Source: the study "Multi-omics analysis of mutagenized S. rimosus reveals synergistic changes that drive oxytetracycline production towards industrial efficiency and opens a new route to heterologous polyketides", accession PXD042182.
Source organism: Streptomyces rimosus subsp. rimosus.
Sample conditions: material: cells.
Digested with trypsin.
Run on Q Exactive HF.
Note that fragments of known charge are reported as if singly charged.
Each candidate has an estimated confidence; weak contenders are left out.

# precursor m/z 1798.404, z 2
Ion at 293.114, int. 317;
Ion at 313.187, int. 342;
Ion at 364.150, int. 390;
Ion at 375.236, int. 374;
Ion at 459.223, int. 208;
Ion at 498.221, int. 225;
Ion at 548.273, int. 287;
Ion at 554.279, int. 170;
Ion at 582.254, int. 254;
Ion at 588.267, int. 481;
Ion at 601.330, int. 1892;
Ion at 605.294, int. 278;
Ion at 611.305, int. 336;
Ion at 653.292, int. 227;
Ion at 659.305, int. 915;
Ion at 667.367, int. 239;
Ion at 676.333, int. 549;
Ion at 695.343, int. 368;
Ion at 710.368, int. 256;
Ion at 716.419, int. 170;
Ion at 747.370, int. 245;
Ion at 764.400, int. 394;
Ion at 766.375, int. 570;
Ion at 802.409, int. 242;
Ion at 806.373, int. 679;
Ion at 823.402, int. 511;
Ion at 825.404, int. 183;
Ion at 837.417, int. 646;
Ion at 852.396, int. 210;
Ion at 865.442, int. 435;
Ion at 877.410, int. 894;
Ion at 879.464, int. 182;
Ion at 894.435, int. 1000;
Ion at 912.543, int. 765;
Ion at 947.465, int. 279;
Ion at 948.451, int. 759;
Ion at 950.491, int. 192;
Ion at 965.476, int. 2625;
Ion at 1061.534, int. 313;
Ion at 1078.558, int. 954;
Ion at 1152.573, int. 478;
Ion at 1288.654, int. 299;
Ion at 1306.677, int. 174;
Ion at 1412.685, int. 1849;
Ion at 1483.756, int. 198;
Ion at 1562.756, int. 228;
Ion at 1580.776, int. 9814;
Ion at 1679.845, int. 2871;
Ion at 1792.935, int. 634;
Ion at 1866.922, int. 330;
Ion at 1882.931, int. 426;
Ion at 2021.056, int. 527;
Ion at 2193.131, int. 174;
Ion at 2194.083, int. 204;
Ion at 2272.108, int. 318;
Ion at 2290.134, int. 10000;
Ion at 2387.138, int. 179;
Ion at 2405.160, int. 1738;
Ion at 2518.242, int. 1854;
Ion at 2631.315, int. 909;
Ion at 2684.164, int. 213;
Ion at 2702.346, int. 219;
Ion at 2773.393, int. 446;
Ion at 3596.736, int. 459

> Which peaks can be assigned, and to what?
293.114 is internal YE, 313.187 is b(3), 364.150 is internal YEA, 375.236 is y(3), 459.223 is b(4)-NH3, 498.221 is internal PGDEV, 588.267 is b(5)-NH3, 601.330 is y(5), 605.294 is b(5), 611.305 is internal PGDEVI, 659.305 is b(6)-NH3, 676.333 is b(6), 747.370 is y(6)-NH3, 764.400 is y(6), 806.373 is b(7)-NH3, 823.402 is b(7), 865.442 is y(7), 877.410 is b(8)-NH3, 894.435 is b(8), 947.465 is b(9)-H2O, 948.451 is b(9)-NH3, 965.476 is b(9), 1061.534 is b(10)-NH3, 1078.558 is b(10), 1152.573 is y(9), 1288.654 is b(12)-H2O, 1306.677 is b(12), 1412.685 is y(11), 1562.756 is y(13)-H2O, 1580.776 is y(13), 1679.845 is y(14), 1792.935 is y(15), 2021.056 is y(17), 2272.108 is y(20)-H2O, 2290.134 is y(20), 2387.138 is y(21)-H2O, 2405.160 is y(21), 2518.242 is y(22), 2631.315 is y(23), 2702.346 is y(24), 2773.393 is y(25)

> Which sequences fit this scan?
QAIYEAFAAILDPGDEVIVPAPYWTTYPESIR
Assignment confidence: 99%

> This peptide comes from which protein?
Aminotransferase (SRIMR7_22210, A0ABY3Z8T3), residues 117 to 148.

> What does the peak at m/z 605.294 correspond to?
mz=605.294; ion=b(5); description=the first 5 residues (QAIYE), charge 1+

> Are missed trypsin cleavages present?
No missed sites.